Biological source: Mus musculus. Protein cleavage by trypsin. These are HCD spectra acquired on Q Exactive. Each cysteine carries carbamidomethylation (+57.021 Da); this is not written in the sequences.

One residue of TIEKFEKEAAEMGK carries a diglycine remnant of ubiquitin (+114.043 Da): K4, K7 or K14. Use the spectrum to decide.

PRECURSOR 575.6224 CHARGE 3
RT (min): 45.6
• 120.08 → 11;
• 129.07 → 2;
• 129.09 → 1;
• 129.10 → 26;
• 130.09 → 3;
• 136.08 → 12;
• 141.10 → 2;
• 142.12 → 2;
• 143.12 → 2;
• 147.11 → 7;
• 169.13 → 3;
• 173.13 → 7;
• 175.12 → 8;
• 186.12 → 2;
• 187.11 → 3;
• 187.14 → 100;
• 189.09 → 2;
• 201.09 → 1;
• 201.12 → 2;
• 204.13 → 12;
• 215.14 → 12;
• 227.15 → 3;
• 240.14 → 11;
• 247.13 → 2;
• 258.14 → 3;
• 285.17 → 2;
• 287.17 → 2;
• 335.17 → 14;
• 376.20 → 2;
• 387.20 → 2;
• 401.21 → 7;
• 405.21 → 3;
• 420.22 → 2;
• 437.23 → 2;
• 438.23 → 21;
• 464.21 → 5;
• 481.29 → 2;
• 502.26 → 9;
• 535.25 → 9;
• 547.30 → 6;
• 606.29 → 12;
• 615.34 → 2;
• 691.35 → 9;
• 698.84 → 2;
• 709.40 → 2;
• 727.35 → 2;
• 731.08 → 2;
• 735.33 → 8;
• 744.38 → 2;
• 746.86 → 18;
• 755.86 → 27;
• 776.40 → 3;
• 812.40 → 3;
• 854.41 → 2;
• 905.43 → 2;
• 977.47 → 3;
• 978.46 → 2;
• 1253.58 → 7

What is seen for y8 at 977.47 and y10 at 1253.58 fits K7 and does not fit K4. Agreement with y2 at 204.13, y3 at 335.17 and y6 at 606.29 is found for K7 but not for K14. Site = K7; peptide = TIEKFEK[+114.0429]EAAEMGK.

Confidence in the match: 0.98
Ions assigned:
mz,ion
147.11,y1
204.13,y2
335.17,y3
464.21,y4
535.25,y5
606.29,y6
735.33,y7
977.47,y8
1253.58,y10
691.35,y11²⁺
755.86,y12²⁺
812.40,y13²⁺
215.14,b2
129.10,y1-H2O
130.09,y1-NH3
186.12,y2-H2O
187.11,y2-NH3
746.86,y12-H2O²⁺
187.14,a2
201.09,internal-EA
240.14,internal-EK-H2O
258.14,internal-EK
387.20,internal-EKF-H2O
405.21,internal-EKF
120.08,Imm-F